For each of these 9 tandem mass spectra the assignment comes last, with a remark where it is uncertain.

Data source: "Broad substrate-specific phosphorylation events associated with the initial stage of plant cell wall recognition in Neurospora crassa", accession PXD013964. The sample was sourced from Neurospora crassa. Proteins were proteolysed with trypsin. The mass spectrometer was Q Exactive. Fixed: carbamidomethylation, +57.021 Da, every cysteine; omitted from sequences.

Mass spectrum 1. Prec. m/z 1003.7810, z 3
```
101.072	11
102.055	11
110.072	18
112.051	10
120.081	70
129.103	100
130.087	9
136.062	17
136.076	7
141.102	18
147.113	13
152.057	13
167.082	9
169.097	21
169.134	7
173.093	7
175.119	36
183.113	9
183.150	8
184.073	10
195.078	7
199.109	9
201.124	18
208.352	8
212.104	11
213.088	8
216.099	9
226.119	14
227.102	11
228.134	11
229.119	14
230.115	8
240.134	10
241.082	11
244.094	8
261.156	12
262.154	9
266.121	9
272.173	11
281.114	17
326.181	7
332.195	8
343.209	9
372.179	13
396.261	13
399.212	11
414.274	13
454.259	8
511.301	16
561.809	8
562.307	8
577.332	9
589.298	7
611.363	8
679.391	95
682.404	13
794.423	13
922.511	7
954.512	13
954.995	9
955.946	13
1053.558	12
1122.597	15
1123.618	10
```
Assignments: y1 +R 175.119; y3 +PA 343.209; y5 +PA 511.301; y7 +PA 679.391; y8 +D 794.423; y9 +K 922.511; y10 +M 1053.558; b2 +AT 173.093; b4 +KL 414.274; y3-NH3 326.181; b4-H2O 396.261; internal APA 240.134; immonium E 102.055
Assignment: ATKLAS[Phospho]DDEDDLDGDDVVMKDPAPAPAR selected as M+2, probability 0.85
Backbone bonds with an ion: 9 of 27
Stretches of unproven order: A1-T2, K3-L4, A5-V18, P22-A23, P24-A25, P26-A27

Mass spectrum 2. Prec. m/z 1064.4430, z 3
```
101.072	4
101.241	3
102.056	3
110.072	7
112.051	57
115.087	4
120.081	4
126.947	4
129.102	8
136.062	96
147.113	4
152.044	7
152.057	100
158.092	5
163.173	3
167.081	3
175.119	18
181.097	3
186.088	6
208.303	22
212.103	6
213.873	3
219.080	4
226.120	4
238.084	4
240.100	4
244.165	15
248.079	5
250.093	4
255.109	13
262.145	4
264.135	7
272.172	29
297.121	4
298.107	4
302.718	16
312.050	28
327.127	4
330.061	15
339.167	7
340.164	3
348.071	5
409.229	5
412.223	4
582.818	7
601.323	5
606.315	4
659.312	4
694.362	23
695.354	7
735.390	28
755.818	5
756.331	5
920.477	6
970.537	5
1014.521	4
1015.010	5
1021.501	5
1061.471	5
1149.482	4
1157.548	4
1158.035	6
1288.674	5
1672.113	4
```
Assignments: y1 +R 175.119; y2 +P 272.172; y3 +H 409.229; y6 +PTQ 735.390; y8 +GQ 920.477; y9 +T 1021.501; y20²⁺ 1157.548; b2 +NA 186.088; b3-H3PO4 255.109; a2 158.092; immonium Q 101.072; immonium H 110.072; immonium F 120.081
Assignment: NAS[Phospho]SAS[Phospho]AQPNDSQFQQNSFTGQPTQHPR selected as M+1, probability 0.20; else NASS[Phospho]AS[Phospho]AQPNDSQFQQNSFTGQPTQHPR selected as M+1, probability 0.15; else NAS[Phospho]S[Phospho]ASAQPNDSQFQQNSFTGQPTQHPR selected as M+1, probability 0.10; else NAS[Phospho]SASAQPNDSQFQQNS[Phospho]FTGQPTQHPR selected as M+1, probability 0.10
Positional isomers that this scan does not fully resolve.

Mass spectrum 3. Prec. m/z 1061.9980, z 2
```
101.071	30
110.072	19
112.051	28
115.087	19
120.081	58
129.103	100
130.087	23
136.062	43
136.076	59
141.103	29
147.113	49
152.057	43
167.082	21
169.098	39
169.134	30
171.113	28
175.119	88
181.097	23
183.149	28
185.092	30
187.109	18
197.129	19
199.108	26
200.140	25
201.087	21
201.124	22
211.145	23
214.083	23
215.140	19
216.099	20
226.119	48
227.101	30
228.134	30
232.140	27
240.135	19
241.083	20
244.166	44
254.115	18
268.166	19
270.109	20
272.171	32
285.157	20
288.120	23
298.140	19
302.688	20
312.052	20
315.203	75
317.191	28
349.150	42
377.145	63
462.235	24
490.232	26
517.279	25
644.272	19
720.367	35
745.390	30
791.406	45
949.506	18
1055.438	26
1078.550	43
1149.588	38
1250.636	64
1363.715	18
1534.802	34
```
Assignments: y1 +R 175.119; y2 +G 232.140; y7 720.367; y8 +A 791.406; y11 +SSI 1078.550; y12 +A 1149.588; y13 +T 1250.636; y14 +L 1363.715; y16 +GN 1534.802; b3-H3PO4 214.083; b4-H3PO4 377.145; b5-H3PO4 490.232; internal IGN 285.157; immonium Y 136.076
Assignment: SGS[Phospho]YIGNLTASSIASNSSLGR selected as M+1, probability 0.55; else S[Phospho]GSYIGNLTASSIASNSSLGR selected as M+1, probability 0.45
Positional isomers that this scan does not fully resolve.

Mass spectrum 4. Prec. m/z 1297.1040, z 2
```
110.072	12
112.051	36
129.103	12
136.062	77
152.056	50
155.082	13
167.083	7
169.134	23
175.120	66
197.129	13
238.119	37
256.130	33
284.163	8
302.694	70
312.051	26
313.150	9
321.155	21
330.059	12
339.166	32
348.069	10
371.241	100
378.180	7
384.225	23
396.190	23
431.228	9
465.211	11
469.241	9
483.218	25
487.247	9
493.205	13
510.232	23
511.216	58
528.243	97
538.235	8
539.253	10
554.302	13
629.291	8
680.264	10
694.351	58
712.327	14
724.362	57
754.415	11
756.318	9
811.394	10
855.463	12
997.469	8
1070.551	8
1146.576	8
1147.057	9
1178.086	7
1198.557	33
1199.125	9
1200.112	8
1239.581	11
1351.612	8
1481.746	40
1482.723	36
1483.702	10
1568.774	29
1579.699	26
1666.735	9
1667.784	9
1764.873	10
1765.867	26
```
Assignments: y1 +R 175.120; y3 +PV 371.241; y4 +S[Phospho] 538.235; y11 1239.581; y14 +PDQ 1579.699; y15 +S 1666.735; y5-H3PO4 554.302; y7-H3PO4 754.415; y8-H3PO4 855.463; y10-H3PO4 1070.551; y14-H3PO4 1481.746; y15-H3PO4 1568.774; y17-H3PO4 1764.873; y23-H3PO4²⁺ 1146.576; b4-H2O 339.166; b8-H2O 712.327; internal TPG-H2O 238.119; internal TPG 256.130; internal PGTTGN 528.243; y17-H3PO4 iso1 1765.867
Assignment: TTPGTTGNPVSPDQANTTSLNS[Phospho]PVR selected as M+1, probability 0.99
Backbone bonds with an ion: 6 of 24
Stretches of unproven order: T1-V10, P12-Q14, A15-N21, P23-V24

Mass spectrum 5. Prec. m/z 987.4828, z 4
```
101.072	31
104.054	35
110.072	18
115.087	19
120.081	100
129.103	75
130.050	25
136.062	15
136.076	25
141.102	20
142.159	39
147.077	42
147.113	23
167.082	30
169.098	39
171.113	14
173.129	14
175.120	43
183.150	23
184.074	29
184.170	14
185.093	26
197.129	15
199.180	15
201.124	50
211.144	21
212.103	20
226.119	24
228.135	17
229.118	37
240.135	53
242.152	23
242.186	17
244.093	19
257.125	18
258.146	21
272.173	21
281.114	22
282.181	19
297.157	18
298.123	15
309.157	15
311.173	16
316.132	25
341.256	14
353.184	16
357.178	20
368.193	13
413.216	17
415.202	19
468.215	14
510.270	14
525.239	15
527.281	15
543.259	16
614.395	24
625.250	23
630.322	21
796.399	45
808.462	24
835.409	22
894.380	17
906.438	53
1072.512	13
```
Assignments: nothing assigned
Assignment: no reliable match

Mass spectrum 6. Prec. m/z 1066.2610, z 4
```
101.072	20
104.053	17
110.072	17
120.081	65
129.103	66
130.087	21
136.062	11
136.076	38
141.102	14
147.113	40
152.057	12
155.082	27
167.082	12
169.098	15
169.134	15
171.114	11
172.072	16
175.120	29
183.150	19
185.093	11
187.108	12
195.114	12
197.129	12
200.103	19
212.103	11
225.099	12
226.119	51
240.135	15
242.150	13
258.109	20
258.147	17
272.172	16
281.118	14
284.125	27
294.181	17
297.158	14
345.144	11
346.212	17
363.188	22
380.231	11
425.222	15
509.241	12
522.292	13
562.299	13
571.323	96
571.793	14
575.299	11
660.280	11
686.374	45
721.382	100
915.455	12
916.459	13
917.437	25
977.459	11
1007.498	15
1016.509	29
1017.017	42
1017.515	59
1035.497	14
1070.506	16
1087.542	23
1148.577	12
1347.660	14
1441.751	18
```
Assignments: y1 +K 147.113; y3 +TD 363.188; y8²⁺ 425.222; y10 +DA 1035.497; y11 +L 1148.577; y14 +PPV 1441.751; y14²⁺ 721.382; b6 660.280; y1-H2O 129.103; y1-NH3 130.087; y10-H2O²⁺ 509.241; a2 187.108; internal PPV 294.181; internal QES 345.144; internal PPVLD 522.292; immonium Q 101.072; immonium M 104.053; immonium H 110.072; immonium Y 136.076
Assignment: DVQESTSMVPNSPAIPSHIQTENY[Phospho]IPPVLDASSQAITDK selected as M+2, probability 0.25; else DVQESTSMVPNS[Phospho]PAIPSHIQTENYIPPVLDASSQAITDK selected as M+2, probability 0.15; else DVQESTS[Phospho]MVPNSPAIPSHIQTENYIPPVLDASSQAITDK selected as M+2, probability 0.10
Positional isomers that this scan does not fully resolve.

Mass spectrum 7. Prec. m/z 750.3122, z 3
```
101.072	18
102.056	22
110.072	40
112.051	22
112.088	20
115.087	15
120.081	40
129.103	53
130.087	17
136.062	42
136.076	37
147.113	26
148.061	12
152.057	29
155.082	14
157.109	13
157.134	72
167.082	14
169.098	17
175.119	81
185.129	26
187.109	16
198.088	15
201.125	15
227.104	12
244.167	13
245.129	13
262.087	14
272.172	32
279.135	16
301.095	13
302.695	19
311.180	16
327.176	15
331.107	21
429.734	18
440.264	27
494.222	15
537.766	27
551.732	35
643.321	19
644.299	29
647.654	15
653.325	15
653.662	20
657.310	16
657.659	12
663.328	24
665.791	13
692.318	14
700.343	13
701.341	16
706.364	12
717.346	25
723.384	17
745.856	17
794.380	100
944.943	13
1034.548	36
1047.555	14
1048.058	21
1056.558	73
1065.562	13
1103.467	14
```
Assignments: y1 +R 175.119; y8²⁺ 429.734; y10²⁺ +TD 537.766; y13²⁺ +PFD 717.346; y14²⁺ +G 745.856; y15²⁺ +P 794.380; b2 +M[Oxidation]N 262.087; y1-H2O 157.109; y6-NH3²⁺ 279.135; y18-H3PO4²⁺ 944.943; b2-CH4SO 198.088; b3-H2O 331.107; immonium Q 101.072; immonium R-NH3 112.088; immonium F 120.081
Assignment: M[Oxidation]NSMT[Phospho]PGPFDTDRQPSASGR selected as M+1, probability 0.60; else M[Oxidation]NS[Phospho]MTPGPFDTDRQPSASGR selected as M+1, probability 0.30
Positional isomers that this scan does not fully resolve.

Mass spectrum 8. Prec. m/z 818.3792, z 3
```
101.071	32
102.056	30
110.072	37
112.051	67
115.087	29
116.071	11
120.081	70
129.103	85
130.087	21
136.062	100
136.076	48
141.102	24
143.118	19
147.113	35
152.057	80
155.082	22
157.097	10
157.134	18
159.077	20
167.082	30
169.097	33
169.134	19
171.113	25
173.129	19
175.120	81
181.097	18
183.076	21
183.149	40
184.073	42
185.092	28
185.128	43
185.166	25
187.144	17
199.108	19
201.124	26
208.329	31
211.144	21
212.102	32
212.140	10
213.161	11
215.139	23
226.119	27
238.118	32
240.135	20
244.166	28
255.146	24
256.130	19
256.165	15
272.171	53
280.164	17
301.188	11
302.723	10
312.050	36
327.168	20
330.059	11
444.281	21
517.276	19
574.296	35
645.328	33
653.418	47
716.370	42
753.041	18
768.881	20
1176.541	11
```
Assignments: y1 +R 175.120; y2 +P 272.171; y5 +SGT 517.276; y6 +G 574.296; y7 +A 645.328; y8 +A 716.370; b2 +AL 185.128; b3 +A 256.165; y2-NH3 255.146; a2 157.134
Assignment: ALAPPSPS[Phospho]PSVGSVAS[Phospho]AVAAGSGTPR selected as M+2, probability 0.20; else ALAPPSPSPSVGS[Phospho]VAS[Phospho]AVAAGSGTPR selected as M+2, probability 0.20; else ALAPPS[Phospho]PSPSVGSVAS[Phospho]AVAAGSGTPR selected as M+2, probability 0.20; else ALAPPSPSPS[Phospho]VGSVAS[Phospho]AVAAGSGTPR selected as M+2, probability 0.10
Positional isomers that this scan does not fully resolve.

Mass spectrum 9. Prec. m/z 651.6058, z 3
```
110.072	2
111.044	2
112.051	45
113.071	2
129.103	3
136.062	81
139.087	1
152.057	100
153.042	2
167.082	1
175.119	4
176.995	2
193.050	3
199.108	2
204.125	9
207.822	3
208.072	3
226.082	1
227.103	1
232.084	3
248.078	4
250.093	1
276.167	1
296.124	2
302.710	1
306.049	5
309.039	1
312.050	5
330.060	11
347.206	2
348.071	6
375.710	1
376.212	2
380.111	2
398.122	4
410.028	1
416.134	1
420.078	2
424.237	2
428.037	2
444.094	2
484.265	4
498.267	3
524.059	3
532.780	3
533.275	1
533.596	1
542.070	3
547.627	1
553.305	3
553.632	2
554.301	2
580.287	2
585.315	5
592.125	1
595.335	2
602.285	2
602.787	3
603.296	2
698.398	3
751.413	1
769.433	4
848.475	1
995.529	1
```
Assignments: y1 +R 175.119; y2 +T 276.167; y3 +A 347.206; y4 +H 484.265; y5 +T 585.315; y6 +L 698.398; y7 +A 769.433; y9 +PE 995.529; y9²⁺ 498.267; y7-H2O 751.413; y7-H2O²⁺ 376.212; y10-H3PO4²⁺ 532.780; immonium H 110.072
Assignment: AS[Phospho]TRS[Phospho]KS[Phospho]PEALTHATR, probability 0.45; else AS[Phospho]T[Phospho]RSKS[Phospho]PEALTHATR, probability 0.25; else AST[Phospho]RS[Phospho]KS[Phospho]PEALTHATR, probability 0.20
Positional isomers that this scan does not fully resolve.